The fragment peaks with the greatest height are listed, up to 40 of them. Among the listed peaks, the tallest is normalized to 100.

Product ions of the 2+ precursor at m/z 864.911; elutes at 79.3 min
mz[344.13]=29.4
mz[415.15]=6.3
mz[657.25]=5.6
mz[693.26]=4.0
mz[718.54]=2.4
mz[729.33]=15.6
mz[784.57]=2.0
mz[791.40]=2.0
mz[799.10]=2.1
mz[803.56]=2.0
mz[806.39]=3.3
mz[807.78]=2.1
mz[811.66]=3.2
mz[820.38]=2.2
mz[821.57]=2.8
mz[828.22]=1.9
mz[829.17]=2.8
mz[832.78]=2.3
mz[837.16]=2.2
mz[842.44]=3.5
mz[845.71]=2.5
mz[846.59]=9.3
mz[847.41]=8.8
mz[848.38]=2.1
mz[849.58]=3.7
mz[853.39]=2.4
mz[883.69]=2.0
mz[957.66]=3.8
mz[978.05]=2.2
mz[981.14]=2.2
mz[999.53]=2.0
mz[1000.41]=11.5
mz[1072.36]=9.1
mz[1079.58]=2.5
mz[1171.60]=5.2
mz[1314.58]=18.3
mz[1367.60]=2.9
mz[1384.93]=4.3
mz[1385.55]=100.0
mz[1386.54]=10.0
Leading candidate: DVDDLVDDIKDAAPEV
P(correct): 0.99
Modified residues: none | Formula: C73H117N17O31 | Cleavages seen: 7 of 15 | Residues the ladder does not order: D1-L5, K10-A12, P14-E15
Peak assignments:
344.13	y3
415.15	y4
657.25	b6
693.26	b13²⁺
729.33	y7
806.39	b15²⁺
842.44	y8
1000.41	b9
1072.36	y10
1171.60	y11
1314.58	b12
1367.60	b13-H2O
1385.55	b13
1386.54	b13 13C

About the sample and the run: enzyme=trypsin. Spectra were recorded on LTQ Orbitrap Velos using CID fragmentation. Fragment masses are of low resolution, good to about 0.5 m/z.